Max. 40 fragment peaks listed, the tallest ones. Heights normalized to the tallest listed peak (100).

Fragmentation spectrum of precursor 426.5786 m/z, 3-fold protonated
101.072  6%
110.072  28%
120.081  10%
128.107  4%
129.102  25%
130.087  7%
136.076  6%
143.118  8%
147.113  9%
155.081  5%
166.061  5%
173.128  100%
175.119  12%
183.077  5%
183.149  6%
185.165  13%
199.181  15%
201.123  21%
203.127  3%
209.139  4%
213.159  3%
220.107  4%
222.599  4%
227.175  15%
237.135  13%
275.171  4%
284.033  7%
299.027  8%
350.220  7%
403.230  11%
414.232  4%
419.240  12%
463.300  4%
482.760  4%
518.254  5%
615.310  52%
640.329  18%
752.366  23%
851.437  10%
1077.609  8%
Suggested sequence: SLLLVHPDGAGAK, 0.99
Modifications: none
Theoretical neutral mass: 1276.7139 Da
Share of listed intensity explained: 75%
Bonds covered: 9 of 12
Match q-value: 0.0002
Organism: Verticillium dahliae
Precursor neutral mass: 1276.714 Da
Order not fixed by the main ion series: S1-L2, G9-A10, G11-A12
Peak assignments: a_2 at 173.128, y_7 at 615.310, imm. H at 110.072, y_1-H2O at 129.102, y_8 at 752.366, b_2 at 201.123, int(LL-CO) at 199.181, int(LL) at 227.175, int(LV-CO) at 185.165, int(VH) at 237.135, y_5 at 403.230, y_9 at 851.437, y_1 at 147.113, y_11 at 1077.609, int(LVH) at 350.220, y_1-NH3 at 130.087, y_6 at 518.254, y_10 2+ at 482.760, int(LLVH) at 463.300, y_3 at 275.171, int(VH-CO) at 209.139, int(LV) at 213.159

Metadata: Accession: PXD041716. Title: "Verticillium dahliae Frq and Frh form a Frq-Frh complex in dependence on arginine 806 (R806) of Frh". Organism of origin: Verticillium dahliae JR2. The digesting enzyme was trypsin. Acquisition instrument: Q Exactive HF. Where isotope peaks gave a fragment's charge, it was converted to its singly charged m/z.